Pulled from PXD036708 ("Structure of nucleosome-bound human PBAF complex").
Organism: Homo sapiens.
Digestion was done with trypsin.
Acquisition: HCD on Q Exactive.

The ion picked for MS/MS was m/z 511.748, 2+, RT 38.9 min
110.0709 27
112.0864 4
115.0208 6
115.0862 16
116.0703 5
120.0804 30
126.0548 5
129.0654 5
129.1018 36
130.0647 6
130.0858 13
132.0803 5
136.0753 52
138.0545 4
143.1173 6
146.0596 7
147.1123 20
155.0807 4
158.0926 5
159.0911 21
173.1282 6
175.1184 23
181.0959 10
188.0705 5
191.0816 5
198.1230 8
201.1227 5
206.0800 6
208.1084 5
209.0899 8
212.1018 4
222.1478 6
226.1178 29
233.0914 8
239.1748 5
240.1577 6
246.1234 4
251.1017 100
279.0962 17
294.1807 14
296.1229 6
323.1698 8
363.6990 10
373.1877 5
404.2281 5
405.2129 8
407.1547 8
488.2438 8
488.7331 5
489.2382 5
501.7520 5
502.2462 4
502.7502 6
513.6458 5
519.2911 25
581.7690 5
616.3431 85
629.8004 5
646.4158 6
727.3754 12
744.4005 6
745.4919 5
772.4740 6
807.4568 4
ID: DYQPPQFK
P(correct): 0.98
Mods: none
Theoretical neutral mass: 1021.4869 Da
Share of listed intensity explained: 60%
Measured neutral mass: 1021.481 Da
Cleavage: one end was not made by the enzyme
Order not shown by the fragments: D1-Y2, P5-Q6
Fragment assignments: 147.1123 -> y1 | 294.1807 -> y2 | 519.2911 -> y4 | 616.3431 -> y5 | 744.4005 -> y6 | 279.0962 -> b2 | 407.1547 -> b3 | 129.1018 -> y1-18 | 130.0858 -> y1-17 | 404.2281 -> y3-18 | 405.2129 -> y3-17 | 727.3754 -> y6-17 | 251.1017 -> a2 | 198.1230 -> internal-QP-28 | 226.1178 -> internal-QP | 323.1698 -> internal-QPP | 373.1877 -> internal-PQF | 120.0804 -> immonium F | 136.0753 -> immonium Y